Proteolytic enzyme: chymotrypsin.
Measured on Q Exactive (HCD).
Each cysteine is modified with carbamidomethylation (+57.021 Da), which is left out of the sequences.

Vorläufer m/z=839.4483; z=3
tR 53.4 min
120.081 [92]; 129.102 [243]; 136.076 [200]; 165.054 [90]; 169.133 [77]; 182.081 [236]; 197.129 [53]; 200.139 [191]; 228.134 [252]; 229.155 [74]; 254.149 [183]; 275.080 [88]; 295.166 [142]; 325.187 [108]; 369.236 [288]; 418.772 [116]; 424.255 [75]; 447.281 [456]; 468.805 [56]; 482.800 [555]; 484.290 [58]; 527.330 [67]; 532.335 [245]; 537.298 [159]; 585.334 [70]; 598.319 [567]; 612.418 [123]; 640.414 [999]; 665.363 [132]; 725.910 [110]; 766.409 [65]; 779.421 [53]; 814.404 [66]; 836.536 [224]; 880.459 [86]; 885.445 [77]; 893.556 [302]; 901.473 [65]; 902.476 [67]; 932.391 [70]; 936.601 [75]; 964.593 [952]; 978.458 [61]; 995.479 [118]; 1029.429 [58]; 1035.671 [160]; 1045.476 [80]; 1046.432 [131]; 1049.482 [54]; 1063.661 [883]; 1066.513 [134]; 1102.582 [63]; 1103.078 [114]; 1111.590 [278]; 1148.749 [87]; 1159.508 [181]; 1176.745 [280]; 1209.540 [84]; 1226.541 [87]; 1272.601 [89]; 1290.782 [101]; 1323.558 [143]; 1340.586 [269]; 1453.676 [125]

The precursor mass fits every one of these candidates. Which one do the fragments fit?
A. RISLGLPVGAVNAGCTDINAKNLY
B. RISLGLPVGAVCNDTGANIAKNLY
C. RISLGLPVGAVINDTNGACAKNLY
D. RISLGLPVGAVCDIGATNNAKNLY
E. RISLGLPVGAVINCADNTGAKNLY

Selected: E, RISLGLPVGAVINCADNTGAKNLY.

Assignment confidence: 0.99
Annotation:
182.081: y1 +Y
295.166: y2 +L
537.298: y4 +KN
665.363: y6 +GA
766.409: y7 +T
880.459: y8 +N
995.479: y9 +D
1066.513: y10 +A
1226.541: y11 +C
1340.586: y12 +N
1453.676: y13 +I
527.330: b5
640.414: b6 +L
369.236: b7^2 +P
836.536: b8 +V
418.772: b8^2
893.556: b9 +G
447.281: b9^2
964.593: b10 +A
482.800: b10^2
1063.661: b11 +V
532.335: b11^2
1176.745: b12 +I
1290.782: b13 +N
725.910: b14^2 +C
1111.590: b22^2
978.458: y9-NH3
1049.482: y10-NH3
1323.558: y12-NH3
1102.582: b22-H2O^2
1103.078: b22-NH3^2
612.418: a6
936.601: a10
1035.671: a11
1148.749: a12
169.133: int. PV-CO
197.129: int. PV
200.139: int. AK
228.134: int. IN
254.149: int. PVG
275.080: int. NC
325.187: int. PVGA
424.255: int. PVGAV
136.076: imm. Y